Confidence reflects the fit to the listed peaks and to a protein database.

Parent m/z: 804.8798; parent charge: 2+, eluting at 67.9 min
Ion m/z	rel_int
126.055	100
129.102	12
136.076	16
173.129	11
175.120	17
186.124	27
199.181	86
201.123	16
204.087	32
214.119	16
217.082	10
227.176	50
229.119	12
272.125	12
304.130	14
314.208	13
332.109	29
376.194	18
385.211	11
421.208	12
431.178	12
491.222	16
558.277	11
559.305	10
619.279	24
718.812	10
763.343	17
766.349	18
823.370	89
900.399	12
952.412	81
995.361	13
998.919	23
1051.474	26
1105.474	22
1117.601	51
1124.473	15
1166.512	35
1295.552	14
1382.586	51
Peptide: LLSEDVEGFQDSNR [0.99]
Calculated mass: 1607.7427 Da; Precursor error: +1.4 ppm; Explained intensity: 60%; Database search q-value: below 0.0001; Organism: Mus musculus; Order not fixed by the main ion series: S12-N13
Annotated peaks:
823.370,y7
199.181,a2
952.412,y8
1382.586,y12
227.176,b2
1166.512,y10
332.109,int(SED)
1051.474,y9
619.279,y5
376.194,y3
766.349,y6
175.120,y1
201.123,int(LS)
491.222,y4
1295.552,y11
314.208,b3
431.178,int(SEDV)
229.119,int(VE)
558.277,b5
173.129,int(LS-CO)
217.082,int(SE)

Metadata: Species of origin: Mus musculus. Sample conditions: genotype: wild type; health: healthy. The enzyme used for digestion was trypsin. Instrument used: Q Exactive HF-X. Fragmentation used: HCD.